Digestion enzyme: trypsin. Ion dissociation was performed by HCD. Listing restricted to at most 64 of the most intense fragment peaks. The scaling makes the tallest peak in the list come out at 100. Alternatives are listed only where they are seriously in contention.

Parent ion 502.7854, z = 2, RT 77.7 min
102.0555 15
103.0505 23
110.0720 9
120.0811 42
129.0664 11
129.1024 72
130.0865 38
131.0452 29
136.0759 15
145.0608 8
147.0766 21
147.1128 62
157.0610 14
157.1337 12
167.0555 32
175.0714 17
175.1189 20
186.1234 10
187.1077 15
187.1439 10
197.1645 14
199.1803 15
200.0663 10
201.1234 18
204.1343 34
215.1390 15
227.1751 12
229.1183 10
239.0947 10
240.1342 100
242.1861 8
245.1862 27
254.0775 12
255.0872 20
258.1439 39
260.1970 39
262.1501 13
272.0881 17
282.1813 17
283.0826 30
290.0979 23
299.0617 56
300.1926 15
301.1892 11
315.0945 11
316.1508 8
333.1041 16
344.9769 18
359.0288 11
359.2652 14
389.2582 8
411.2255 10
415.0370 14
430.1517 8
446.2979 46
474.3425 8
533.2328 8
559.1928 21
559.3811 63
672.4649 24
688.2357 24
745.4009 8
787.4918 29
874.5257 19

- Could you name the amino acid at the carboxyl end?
  Lysine (K)

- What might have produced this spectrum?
    [Carbamyl]-SSDILSVLK 0.99

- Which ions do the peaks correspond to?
  * 103.0505 = a1
* 129.1024 = y1-H2O
* 130.0865 = y1-NH3
* 131.0452 = b1
* 147.1128 = y1
* 200.0663 = b2-H2O
* 215.1390 = y4-NH3++
* 242.1861 = y2-H2O
* 260.1970 = y2
* 282.1813 = int LSV-H2O
* 300.1926 = int LSV
* 315.0945 = b3-H2O
* 316.1508 = int SDI
* 333.1041 = b3
* 359.2652 = y3
* 446.2979 = y4
* 559.3811 = y5
* 672.4649 = y6
* 787.4918 = y7
* 874.5257 = y8

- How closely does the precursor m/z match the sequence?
  The deviation from the calculated m/z of 502.7848 is +1.3 ppm.

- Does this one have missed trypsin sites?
  None present.

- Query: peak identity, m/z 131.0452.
  The peak at m/z 131.0452 is the ion b1, which here means the first residue (S), charge 1+.

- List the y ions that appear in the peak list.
  y1, y2, y3, y4, y5, y6, y7 and y8.